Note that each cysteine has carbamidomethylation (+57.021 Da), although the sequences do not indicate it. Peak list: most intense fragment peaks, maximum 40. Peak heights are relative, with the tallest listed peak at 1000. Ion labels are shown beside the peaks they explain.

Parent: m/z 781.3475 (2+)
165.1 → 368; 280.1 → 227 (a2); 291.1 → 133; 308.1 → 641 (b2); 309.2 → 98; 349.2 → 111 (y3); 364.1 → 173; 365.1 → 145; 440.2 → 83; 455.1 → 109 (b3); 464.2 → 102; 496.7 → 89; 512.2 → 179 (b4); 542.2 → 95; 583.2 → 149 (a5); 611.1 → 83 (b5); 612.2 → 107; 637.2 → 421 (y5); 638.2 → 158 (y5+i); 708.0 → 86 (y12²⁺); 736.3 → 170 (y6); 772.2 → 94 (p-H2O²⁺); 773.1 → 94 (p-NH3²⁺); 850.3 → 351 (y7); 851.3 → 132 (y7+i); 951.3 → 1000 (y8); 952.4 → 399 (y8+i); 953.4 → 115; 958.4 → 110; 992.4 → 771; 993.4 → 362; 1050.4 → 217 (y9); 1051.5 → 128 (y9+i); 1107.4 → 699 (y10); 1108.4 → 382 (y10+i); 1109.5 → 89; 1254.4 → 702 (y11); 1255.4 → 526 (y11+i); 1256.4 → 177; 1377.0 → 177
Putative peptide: FCFGVTNVCQSSR (prob. 0.99)
Calculated monoisotopic mass: 1560.6813 Da
Matched intensity: 69%
Cleavages seen: 9 of 12
Cleavage: one end was not made by the enzyme

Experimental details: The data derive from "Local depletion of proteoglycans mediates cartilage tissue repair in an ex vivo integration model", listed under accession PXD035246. Taxonomy: Sus scrofa domesticus. The peptides result from digestion with trypsin. The measurements used Orbitrap Fusion Lumos as the mass spectrometer and HCD for fragmentation. Fragment m/z values are accurate only to about 0.5.